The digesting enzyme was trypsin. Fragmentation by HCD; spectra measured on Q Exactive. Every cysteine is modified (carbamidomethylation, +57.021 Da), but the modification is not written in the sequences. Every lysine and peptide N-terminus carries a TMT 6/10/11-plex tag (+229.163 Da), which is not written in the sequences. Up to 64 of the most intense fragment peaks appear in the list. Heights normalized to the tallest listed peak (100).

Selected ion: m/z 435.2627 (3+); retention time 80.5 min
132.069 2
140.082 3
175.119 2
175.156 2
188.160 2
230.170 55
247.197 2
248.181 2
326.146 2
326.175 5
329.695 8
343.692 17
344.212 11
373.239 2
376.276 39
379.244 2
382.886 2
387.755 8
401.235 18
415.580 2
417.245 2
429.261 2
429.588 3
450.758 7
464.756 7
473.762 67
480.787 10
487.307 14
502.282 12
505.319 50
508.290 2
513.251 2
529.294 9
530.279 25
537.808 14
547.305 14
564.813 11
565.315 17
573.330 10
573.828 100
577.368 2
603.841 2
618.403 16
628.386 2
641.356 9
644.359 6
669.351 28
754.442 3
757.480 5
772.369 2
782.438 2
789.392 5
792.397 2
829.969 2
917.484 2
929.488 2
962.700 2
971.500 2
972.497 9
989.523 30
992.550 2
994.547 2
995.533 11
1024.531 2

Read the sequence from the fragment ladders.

The precursor at m/z 435.2627 with charge 3+ has a neutral mass of 1302.766 Da.

y ions, from the C-terminus, starting at water plus a proton (19.018):
y1 376.276: +357.258 = K(+229.16)
y2 505.319: +129.043 = E
y3 618.403: +113.084 = L/I
What is left from the last y ion to MH+: 685.37 = a stretch that the mass alone does not identify

Beginning at a proton (1.007), read the b ions from the N-terminus:
b1 344.212: +343.205 = N with the terminal +229.16
b2 401.235: +57.023 = G
b3 530.279: +129.044 = E

Joining the ladders at b 530.279 and y 618.403: 156.10 = R

Peptide match NGERIEK; calc. mass 1302.766 Da. Telling L from I takes more than these masses.

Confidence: 0.99
What each peak is: tag ion at 230.170, b4++ at 343.692, b1+ at 344.212, a2+ at 373.239, y1+ at 376.276, y4-NH3++ at 379.244, y4++ at 387.755, b2+ at 401.235, prec-H2O+++ at 429.261, prec-NH3+++ at 429.588, b6++ at 464.756, y6++ at 480.787, y2-H2O+ at 487.307, a3+ at 502.282, y2+ at 505.319, b3-NH3+ at 513.251, b3+ at 530.279, y3+ at 618.403, b4-NH3+ at 669.351, y4-NH3+ at 757.480, b5-NH3+ at 782.438